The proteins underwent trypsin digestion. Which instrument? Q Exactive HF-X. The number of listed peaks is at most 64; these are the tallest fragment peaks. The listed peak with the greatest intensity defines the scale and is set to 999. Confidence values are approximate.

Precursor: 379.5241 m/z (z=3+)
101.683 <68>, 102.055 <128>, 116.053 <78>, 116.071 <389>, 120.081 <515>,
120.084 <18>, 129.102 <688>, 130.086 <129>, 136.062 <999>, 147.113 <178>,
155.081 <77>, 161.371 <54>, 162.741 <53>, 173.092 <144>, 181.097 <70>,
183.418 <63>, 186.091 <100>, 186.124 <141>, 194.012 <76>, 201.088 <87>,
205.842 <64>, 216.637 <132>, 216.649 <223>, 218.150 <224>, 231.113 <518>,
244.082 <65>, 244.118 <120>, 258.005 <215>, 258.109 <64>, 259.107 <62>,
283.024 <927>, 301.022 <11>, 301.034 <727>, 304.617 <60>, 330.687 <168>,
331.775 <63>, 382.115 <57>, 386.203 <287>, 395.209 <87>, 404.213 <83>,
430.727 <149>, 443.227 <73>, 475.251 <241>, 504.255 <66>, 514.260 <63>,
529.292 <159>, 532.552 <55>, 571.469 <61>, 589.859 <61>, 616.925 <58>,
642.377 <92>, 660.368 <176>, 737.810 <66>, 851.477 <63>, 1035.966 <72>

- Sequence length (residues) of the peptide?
  11 residues.

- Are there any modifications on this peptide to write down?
  No, nothing to report.

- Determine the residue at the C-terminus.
  K, that is, lysine.

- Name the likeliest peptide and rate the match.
  1. EFAEGKAGEAK, 99%

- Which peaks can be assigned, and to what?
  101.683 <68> n/a, 102.055 <128> a1, 116.053 <78> n/a, 116.071 <389> n/a, 120.081 <515> imm(F),
120.084 <18> n/a, 129.102 <688> y1-H2O, 130.086 <129> y1-NH3, 136.062 <999> n/a, 147.113 <178> y1,
155.081 <77> n/a, 161.371 <54> n/a, 162.741 <53> n/a, 173.092 <144> n/a, 181.097 <70> n/a,
183.418 <63> n/a, 186.091 <100> n/a, 186.124 <141> n/a, 194.012 <76> n/a, 201.088 <87> n/a,
205.842 <64> n/a, 216.637 <132> n/a, 216.649 <223> n/a, 218.150 <224> y2, 231.113 <518> n/a,
244.082 <65> n/a, 244.118 <120> n/a, 258.005 <215> n/a, 258.109 <64> internal-AEG, 259.107 <62> b2-H2O,
283.024 <927> n/a, 301.022 <11> n/a, 301.034 <727> n/a, 304.617 <60> n/a, 330.687 <168> y7++,
331.775 <63> n/a, 382.115 <57> n/a, 386.203 <287> y4-H2O, 395.209 <87> y8++, 404.213 <83> y4,
430.727 <149> y9++, 443.227 <73> n/a, 475.251 <241> y5, 504.255 <66> n/a, 514.260 <63> n/a,
529.292 <159> n/a, 532.552 <55> n/a, 571.469 <61> n/a, 589.859 <61> n/a, 616.925 <58> n/a,
642.377 <92> n/a, 660.368 <176> y7, 737.810 <66> n/a, 851.477 <63> n/a, 1035.966 <72> n/a

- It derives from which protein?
  Protein COLD-REGULATED 15A, chloroplastic (COR15A, Q42512), residues 125 to 135; number of other genes with the same peptide: 1.

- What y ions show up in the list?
  y1, y2, y4, y5, y7, y8 and y9.

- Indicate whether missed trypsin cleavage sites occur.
  1 found, after K6.

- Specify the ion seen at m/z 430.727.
  The m/z 430.727 peak is y9++, meaning the last 9 residues (AEGKAGEAK), charge 2+.